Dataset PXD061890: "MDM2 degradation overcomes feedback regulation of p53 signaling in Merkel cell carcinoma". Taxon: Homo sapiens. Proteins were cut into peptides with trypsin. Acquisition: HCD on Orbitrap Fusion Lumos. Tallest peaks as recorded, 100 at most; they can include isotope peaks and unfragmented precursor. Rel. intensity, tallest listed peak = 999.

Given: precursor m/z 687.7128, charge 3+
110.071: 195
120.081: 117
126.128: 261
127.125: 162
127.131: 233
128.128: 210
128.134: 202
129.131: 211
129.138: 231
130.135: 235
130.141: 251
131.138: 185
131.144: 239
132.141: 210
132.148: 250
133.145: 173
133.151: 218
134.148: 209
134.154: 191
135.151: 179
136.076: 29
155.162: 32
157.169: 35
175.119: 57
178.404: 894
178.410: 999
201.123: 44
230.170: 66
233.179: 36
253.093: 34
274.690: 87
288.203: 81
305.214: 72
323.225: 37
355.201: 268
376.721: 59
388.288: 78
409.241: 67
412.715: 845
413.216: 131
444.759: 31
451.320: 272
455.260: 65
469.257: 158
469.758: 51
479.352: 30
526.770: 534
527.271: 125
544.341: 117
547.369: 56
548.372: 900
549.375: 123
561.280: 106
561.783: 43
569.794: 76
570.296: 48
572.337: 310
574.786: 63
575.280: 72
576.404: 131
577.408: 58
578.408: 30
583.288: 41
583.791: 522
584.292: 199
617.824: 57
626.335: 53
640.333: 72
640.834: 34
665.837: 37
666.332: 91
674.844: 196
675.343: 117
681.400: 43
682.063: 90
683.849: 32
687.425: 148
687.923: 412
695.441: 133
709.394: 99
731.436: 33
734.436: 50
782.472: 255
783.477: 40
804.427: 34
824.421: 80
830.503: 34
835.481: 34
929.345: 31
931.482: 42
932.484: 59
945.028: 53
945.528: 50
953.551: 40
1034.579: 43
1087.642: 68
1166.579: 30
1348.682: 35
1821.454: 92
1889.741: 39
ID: [+304.2071]-N[-17.0265]GIHDLDNISFPK[+304.2071] 0.70; else something else 0.30
Peak annotations: 110.071 = immonium H; 120.081 = immonium F; 126.128 = tag reporter; 127.125 = tag reporter; 127.131 = tag reporter; 128.128 = tag reporter; 128.134 = tag reporter; 129.131 = tag reporter; 129.138 = tag reporter; 130.135 = tag reporter; 130.141 = tag reporter; 131.138 = tag reporter; 131.144 = tag reporter; 132.141 = tag reporter; 132.148 = tag reporter; 133.145 = tag reporter; 133.151 = tag reporter; 134.148 = tag reporter; 134.154 = tag reporter; 135.151 = tag reporter; 201.123 = int IS; 253.093 = int HD; 274.690 = y2²⁺; 305.214 = cleaved tag; 355.201 = b4²⁺; 412.715 = b5²⁺; 413.216 = b5²⁺ 13C; 451.320 = y1; 469.257 = b6²⁺; 469.758 = b6²⁺ 13C; 526.770 = b7²⁺; 527.271 = b7²⁺ 13C; 544.341 = a3; 548.372 = y2; 549.375 = y2 13C; 572.337 = b3; 574.786 = b8-H2O²⁺; 575.280 = b8-NH3²⁺; 583.791 = b8²⁺; 584.292 = b8²⁺ 13C; 640.333 = b9²⁺; 640.834 = b9²⁺ 13C; 674.844 = b10-H2O²⁺; 675.343 = b10-H2O²⁺ 13C; 681.400 = a4; 683.849 = b10²⁺; 695.441 = y3; 709.394 = b4; 782.472 = y4; 783.477 = y4 13C; 824.421 = b5; 1166.579 = b8; 1348.682 = b10-H2O